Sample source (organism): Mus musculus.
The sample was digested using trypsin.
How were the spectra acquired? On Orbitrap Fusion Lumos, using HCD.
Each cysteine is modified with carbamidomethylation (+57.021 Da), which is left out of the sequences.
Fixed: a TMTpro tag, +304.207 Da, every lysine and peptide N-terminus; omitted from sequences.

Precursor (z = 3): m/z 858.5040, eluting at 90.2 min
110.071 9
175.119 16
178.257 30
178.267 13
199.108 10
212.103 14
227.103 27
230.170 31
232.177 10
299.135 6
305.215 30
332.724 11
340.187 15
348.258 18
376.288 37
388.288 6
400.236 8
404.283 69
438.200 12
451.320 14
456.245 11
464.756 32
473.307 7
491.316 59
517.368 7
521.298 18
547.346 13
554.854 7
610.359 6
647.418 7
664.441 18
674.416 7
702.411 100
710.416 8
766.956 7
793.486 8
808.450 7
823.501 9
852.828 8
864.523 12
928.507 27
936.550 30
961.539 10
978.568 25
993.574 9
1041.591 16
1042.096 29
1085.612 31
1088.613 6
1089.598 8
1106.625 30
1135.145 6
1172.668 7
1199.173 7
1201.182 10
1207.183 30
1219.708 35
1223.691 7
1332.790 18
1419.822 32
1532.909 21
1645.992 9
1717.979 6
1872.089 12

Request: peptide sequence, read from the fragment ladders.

Precursor m/z 858.5040, charge 3+, neutral mass 2572.490 Da.

y series, C-terminal residue first, counted from water plus a proton (19.018):
y1 175.119: +156.101 = R
y3 664.441: +489.322 = tentatively G + K(+304.21), order unknown
y4 793.486: +129.045 = E
y5 864.523: +71.037 = A
y6 978.568: +114.045 = N
y7 1106.625: +128.057 = Q
y8 1219.708: +113.083 = L/I
y9 1332.790: +113.082 = L/I
y10 1419.822: +87.032 = S
y11 1532.909: +113.087 = L/I
y12 1645.992: +113.083 = L/I
y14 1872.089: +226.097 = tentatively E + P, order unknown
Between the last y ion and the whole peptide (MH+): 701.41 = an unread stretch

b fragments, read from the N-terminus, starting with one proton (1.007):
b1 404.283: +403.276 = V with the terminal +304.21
b2 491.316: +87.033 = S
b4 702.411: +211.095 = tentatively N + P, order unknown
b6 928.507: +226.096 = tentatively E + P, order unknown
b7 1041.591: +113.084 = L/I

The steps fix VS<211.095><226.096>LLSLLQNAE<489.322>R, where a mass stands for residues that they leave open. L = Leu or Ile.

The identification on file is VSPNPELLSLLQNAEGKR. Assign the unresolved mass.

211.095: PN, 211.096 by calculation
226.096: PE, 226.095 by calculation
489.322: GK(tmtpro), 489.324 by calculation
Peptide mass: 2572.483 Da (calculated).

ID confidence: 99%
Peak identities:
- y1, 175.119
- y3, 664.441
- y3^2+, 332.724
- y4, 793.486
- y5, 864.523
- y6, 978.568
- y7, 1106.625
- y8, 1219.708
- y8^2+, 610.359
- y9, 1332.790
- y10, 1419.822
- y10^2+, 710.416
- y11, 1532.909
- y11^2+, 766.956
- y12, 1645.992
- y12^2+, 823.501
- y14, 1872.089
- y14^2+, 936.550
- y15^2+, 993.574
- y16^2+, 1042.096
- y17^2+, 1085.612
- b1, 404.283
- b2, 491.316
- b4, 702.411
- b6, 928.507
- b7, 1041.591
- y3-NH3, 647.418
- y6-NH3, 961.539
- y7-H2O, 1088.613
- y7-NH3, 1089.598
- b2-H2O, 473.307
- b9-H2O, 1223.691
- a1, 376.288
- a4, 674.416
- precursor-NH3^3+, 852.828
- internal PE-CO, 199.108
- internal PN, 212.103
- internal PE, 227.103
- internal SPN, 299.135
- internal PEL, 340.187
- internal PNPE, 438.200
- whole tag, 305.215